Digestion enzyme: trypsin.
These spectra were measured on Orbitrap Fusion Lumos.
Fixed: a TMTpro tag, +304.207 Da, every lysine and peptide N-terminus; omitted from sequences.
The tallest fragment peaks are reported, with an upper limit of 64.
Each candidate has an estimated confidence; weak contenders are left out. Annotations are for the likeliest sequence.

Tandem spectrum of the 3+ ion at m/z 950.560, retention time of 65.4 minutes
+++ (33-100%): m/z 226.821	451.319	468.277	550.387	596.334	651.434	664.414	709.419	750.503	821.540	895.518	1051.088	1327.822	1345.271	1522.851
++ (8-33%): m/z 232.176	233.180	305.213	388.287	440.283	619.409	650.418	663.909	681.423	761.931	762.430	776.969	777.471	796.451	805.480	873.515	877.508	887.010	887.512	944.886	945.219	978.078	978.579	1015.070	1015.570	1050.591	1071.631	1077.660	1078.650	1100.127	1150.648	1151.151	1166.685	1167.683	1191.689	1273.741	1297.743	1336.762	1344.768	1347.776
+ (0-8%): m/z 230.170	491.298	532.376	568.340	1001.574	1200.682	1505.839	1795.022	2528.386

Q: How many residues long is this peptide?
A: It has 17 residues.

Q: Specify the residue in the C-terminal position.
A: That is lysine (K).

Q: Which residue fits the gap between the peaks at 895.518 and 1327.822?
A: Observed difference: 432.304. Matching residue: lysine (K) with a TMTpro tag. Residue mass: 432.302.

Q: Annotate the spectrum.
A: 451.319: y1, 550.387: y2, 651.434: y3, 750.503: y4, 821.540: y5, 1077.660: y7, 1297.743: y9, 1522.851: y11, 761.931: y11 2+, 978.078: y12 2+, 468.277: b1, 596.334: b2, 709.419: b3, 796.451: b4, 895.518: b5, 1327.822: b6, 664.414: b6 2+, 776.969: b8 2+, 805.480: b9 2+, 887.010: b10 2+, 1015.070: b12 2+, 1050.591: b13 2+, 1100.127: b14 2+, 1150.648: b15 2+, 532.376: y2-H2O, 1505.839: y11-NH3, 877.508: b5-H2O, 440.283: a1, 568.340: a2, 681.423: a3, 944.886: p-NH3 3+, 619.409: SVK internal, 305.213: tag ion, 762.430: y11 2+ 13C, 777.471: b8 2+ 13C, 887.512: b10 2+ 13C, 945.219: p-NH3 3+ 13C, 978.579: y12 2+ 13C, 1015.570: b12 2+ 13C, 1051.088: b13 2+ 13C, 1151.151: b15 2+ 13C

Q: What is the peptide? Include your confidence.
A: YQISVKPQGYQQAVTVK
ID confidence: high

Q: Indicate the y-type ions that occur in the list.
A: y1, y2, y3, y4, y5, y7, y9, y11 and y12.

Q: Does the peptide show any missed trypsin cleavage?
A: Missed sites: 0.